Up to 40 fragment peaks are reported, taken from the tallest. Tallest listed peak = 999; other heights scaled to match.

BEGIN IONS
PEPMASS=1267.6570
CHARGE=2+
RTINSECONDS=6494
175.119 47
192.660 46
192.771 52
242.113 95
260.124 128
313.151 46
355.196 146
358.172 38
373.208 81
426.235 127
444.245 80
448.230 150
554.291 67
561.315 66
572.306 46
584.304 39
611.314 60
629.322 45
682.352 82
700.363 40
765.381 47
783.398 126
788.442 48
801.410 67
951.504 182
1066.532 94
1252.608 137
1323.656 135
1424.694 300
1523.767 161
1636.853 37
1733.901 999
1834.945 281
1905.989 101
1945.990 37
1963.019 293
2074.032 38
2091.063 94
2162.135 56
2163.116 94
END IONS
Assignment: SATIAQGATPIVTAWDYNLLSWR 99%
PTMs: none
Chemical formula: C116H176N30O34
Monoisotopic mass: 2533.2965 Da
Precursor error: +1.2 ppm
Cleavages seen: 18 of 22
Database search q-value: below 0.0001
Residues the ladder does not order: S1-T3, N18-L19, S21-W22
Explained peaks: y14 (1733.901); y11 (1424.694); y17 (1963.019); y15 (1834.945); y7 (951.504); y12 (1523.767); y3 (448.230); b4-H2O (355.196); y9 (1252.608); y10 (1323.656); b3 (260.124); b5-H2O (426.235); b9-H2O (783.398); y16 (1905.989); b3-H2O (242.113); y8 (1066.532); y18 (2091.063); b8-H2O (682.352); b4 (373.208); b5 (444.245); b6-H2O (554.291); b9 (801.410); y4 (561.315); b7-H2O (611.314); y6 (788.442); y1 (175.119); b6 (572.306); b7 (629.322); b8 (700.363); QGAT internal (358.172); y18-NH3 (2074.032); y17-NH3 (1945.990); y13 (1636.853)

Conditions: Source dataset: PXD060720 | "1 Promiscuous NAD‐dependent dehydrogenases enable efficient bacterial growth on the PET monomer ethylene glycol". Taxon: Paracoccus denitrificans SD1. Experimental condition: material: cells. Protease: trypsin. The instrument in this experiment was Orbitrap Exploris 480; ions were fragmented by HCD.